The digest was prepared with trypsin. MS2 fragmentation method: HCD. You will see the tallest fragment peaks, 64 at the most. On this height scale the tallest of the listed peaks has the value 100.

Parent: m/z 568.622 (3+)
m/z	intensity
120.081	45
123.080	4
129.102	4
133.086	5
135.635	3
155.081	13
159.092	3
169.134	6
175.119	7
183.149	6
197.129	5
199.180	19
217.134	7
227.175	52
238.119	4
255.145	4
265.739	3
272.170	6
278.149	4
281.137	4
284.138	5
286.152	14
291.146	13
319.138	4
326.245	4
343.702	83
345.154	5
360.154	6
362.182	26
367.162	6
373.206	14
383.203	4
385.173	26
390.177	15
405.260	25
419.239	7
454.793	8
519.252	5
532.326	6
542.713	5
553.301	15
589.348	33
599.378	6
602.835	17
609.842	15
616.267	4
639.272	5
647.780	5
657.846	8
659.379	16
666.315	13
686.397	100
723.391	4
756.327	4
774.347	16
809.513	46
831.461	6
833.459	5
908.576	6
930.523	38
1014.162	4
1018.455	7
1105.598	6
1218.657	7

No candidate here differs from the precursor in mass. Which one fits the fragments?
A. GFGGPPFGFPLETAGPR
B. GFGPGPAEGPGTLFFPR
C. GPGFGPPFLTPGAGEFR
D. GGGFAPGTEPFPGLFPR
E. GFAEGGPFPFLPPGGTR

D = GGGFAPGTEPFPGLFPR. Matching the b and y ions to the spectrum gives 3 for A, 3 for B, 2 for C, 14 for D and 2 for E.

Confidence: 99%
Interpreted peaks:
686.397,y6
343.702,y6++
120.081,immonium F
930.523,y8
589.348,y5
385.173,internal PGTE
362.182,a5
774.347,b9
390.177,b5
291.146,a4
155.081,internal PG
657.846,y12++
1018.455,b11
419.239,y3
175.119,y1
272.170,y2
532.326,y4
833.459,y7
756.327,b9-H2O
319.138,b4
255.145,y2-NH3